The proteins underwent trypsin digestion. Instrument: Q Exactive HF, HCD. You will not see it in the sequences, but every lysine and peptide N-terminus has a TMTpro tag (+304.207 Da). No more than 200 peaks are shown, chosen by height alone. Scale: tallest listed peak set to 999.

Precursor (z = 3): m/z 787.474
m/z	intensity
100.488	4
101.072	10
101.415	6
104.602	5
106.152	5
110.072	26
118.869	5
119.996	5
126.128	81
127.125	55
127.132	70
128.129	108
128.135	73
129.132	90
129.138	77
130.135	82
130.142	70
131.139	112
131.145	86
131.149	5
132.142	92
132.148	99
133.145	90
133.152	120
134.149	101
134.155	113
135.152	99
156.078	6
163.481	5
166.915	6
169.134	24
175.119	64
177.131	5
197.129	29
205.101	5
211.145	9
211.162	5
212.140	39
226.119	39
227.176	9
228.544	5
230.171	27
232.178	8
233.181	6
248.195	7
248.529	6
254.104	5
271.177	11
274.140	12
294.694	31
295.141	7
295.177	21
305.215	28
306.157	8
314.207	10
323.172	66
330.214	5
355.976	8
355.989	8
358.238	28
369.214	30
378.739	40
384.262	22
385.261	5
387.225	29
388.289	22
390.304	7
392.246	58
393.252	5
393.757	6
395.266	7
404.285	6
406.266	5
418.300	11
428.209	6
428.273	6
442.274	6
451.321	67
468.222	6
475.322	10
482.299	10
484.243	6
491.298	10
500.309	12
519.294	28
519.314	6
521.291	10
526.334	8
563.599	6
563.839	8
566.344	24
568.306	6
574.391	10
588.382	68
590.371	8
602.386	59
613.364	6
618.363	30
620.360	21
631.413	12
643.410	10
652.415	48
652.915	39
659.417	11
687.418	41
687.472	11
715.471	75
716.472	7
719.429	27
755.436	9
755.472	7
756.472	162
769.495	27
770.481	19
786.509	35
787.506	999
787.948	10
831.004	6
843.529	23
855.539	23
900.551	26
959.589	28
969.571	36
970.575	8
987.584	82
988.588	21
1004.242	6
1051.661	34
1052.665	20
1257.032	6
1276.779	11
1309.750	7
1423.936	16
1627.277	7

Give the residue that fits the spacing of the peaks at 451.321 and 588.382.
Observed 137.061, residue mass 137.059, matched to histidine (H).

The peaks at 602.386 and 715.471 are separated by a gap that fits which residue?
The gap amounts to 113.085; the matching residue is leucine or isoleucine (L/I) at residue mass 113.084.

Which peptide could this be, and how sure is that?
SPLLAGGSPPQPVVPAHK
Assignment confidence: 99%
Lower-ranked matches: none found

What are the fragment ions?
451.321 (y1) | 588.382 (y2) | 294.694 (y2 2+) | 659.417 (y3) | 330.214 (y3 2+) | 756.472 (y4) | 378.739 (y4 2+) | 855.539 (y5) | 428.273 (y5 2+) | 1051.661 (y7) | 526.334 (y7 2+) | 1276.779 (y9) | 687.418 (y10 2+) | 392.246 (b1) | 602.386 (b3) | 715.471 (b4) | 843.529 (b6) | 900.551 (b7) | 987.584 (b8) | 1309.750 (b11) | 969.571 (b8-H2O) | 574.391 (a3) | 687.472 (a4) | 959.589 (a8) | 169.134 (internal-PV-CO) | 197.129 (internal-PV) | 211.145 (internal-PL) | 226.119 (internal-PQ) | 227.176 (internal-LL) | 306.157 (internal-PAH) | 323.172 (internal-PPQ) | 393.252 (internal-PVVP) | 395.266 (internal-PLLA) | 519.294 (internal-PPQPV) | 618.363 (internal-PPQPVV) | 101.072 (Imm-Q) | 110.072 (Imm-H) | 305.215 (cleaved tag) | 126.128 (reporter ion) | 127.125 (reporter ion) | 127.132 (reporter ion) | 128.129 (reporter ion) | 128.135 (reporter ion) | 129.132 (reporter ion) | 129.138 (reporter ion) | 130.135 (reporter ion) | 130.142 (reporter ion) | 131.139 (reporter ion) | 131.145 (reporter ion) | 131.149 (reporter ion) | 132.142 (reporter ion) | 132.148 (reporter ion) | 133.145 (reporter ion) | 133.152 (reporter ion) | 134.149 (reporter ion) | 134.155 (reporter ion) | 135.152 (reporter ion) | 716.472 (b4 M+1) | 970.575 (b8-H2O M+1) | 988.588 (b8 M+1) | 1052.665 (y7 M+1)

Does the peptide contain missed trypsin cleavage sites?
None present.

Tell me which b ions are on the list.
b1, b3, b4, b6, b7, b8 and b11.